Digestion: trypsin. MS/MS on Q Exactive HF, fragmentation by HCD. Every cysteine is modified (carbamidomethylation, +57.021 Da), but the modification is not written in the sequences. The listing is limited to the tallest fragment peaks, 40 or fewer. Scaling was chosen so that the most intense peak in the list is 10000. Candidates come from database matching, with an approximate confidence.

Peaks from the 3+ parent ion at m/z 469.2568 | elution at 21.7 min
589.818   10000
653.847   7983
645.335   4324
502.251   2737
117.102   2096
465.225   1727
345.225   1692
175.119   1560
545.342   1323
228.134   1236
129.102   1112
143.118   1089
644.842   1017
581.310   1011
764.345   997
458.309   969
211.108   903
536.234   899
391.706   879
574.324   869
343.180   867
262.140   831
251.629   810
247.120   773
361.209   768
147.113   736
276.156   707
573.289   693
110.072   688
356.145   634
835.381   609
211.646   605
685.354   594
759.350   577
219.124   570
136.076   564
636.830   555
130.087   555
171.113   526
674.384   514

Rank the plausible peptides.
VQYRGQESIAVR
Match confidence: 0.99

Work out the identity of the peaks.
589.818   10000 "y10++"
653.847   7983 "y11++"
645.335   4324 "y11-NH3++"
502.251   2737 "n/a"
117.102   2096 "n/a"
465.225   1727 "n/a"
345.225   1692 "y3"
175.119   1560 "y1"
545.342   1323 "y5"
228.134   1236 "b2"
129.102   1112 "n/a"
143.118   1089 "internal AV-CO"
644.842   1017 "y11-H2O++"
581.310   1011 "y10-NH3++"
764.345   997 "n/a"
458.309   969 "y4"
211.108   903 "b2-NH3"
536.234   899 "n/a"
391.706   879 "n/a"
574.324   869 "n/a"
343.180   867 "n/a"
262.140   831 "n/a"
251.629   810 "n/a"
247.120   773 "n/a"
361.209   768 "n/a"
147.113   736 "n/a"
276.156   707 "n/a"
573.289   693 "n/a"
110.072   688 "n/a"
356.145   634 "n/a"
835.381   609 "n/a"
211.646   605 "n/a"
685.354   594 "n/a"
759.350   577 "n/a"
219.124   570 "n/a"
136.076   564 "imm(Y)"
636.830   555 "n/a"
130.087   555 "n/a"
171.113   526 "internal AV"
674.384   514 "y6"

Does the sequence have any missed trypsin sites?
After R4; 1 in total.